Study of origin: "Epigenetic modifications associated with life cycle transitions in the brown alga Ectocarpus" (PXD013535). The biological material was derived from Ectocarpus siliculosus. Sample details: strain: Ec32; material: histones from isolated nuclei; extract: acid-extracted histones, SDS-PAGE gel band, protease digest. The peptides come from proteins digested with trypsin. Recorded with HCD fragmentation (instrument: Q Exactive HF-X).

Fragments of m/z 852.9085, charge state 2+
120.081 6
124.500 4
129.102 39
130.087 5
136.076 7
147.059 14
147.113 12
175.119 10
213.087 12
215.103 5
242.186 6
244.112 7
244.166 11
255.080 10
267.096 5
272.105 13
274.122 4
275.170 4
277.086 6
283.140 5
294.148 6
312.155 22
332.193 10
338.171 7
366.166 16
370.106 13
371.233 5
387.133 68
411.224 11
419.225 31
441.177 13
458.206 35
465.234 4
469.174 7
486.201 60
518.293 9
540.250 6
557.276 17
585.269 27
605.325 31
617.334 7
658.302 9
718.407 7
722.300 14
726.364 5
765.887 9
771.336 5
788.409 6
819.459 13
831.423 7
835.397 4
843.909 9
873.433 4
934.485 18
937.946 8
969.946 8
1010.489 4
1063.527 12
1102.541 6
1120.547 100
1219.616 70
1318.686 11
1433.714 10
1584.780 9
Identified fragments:
| m/z | ion |
|---|---|
| 147.113 | y1 +K |
| 275.170 | y3 +GA |
| 332.193 | y4 +G |
| 419.225 | y5 +S |
| 518.293 | y6 +V |
| 605.325 | y7 +S |
| 718.407 | y8 +I |
| 819.459 | y9 +T |
| 934.485 | y10 +D |
| 1063.527 | y11 +E |
| 1120.547 | y12 +G |
| 1219.616 | y13 +V |
| 1318.686 | y14 +V |
| 1433.714 | y15 +D |
| 765.887 | y16^2 +P |
| 272.105 | b2 +C(pam)P |
| 387.133 | b3 +D |
| 486.201 | b4 +V |
| 585.269 | b5 +V |
| 771.336 | b7 +GE |
| 129.102 | y1-H2O |
| 130.087 | y1-NH3 |
| 1102.541 | y12-H2O |
| 147.059 | a1 |
| 244.112 | a2 |
| 458.206 | a4 |
| 557.276 | a5 |
| 843.909 | precursor-H2O^2 |
| 213.087 | int PD |
| 215.103 | int DV |
| 312.155 | int PDV |
| 411.224 | int PDVV |
Suggested sequence: C(pam)PDVVGEDTISVSGGAK 0.90
PTMs: propionamide on C1
Molecular formula: C70H117N19O28S
Calculated monoisotopic mass: 1703.8036 Da
Error: -0.7 ppm
From protein: Manganese stabilising protein (PsbO, D8LG03)
Organism: Ectocarpus siliculosus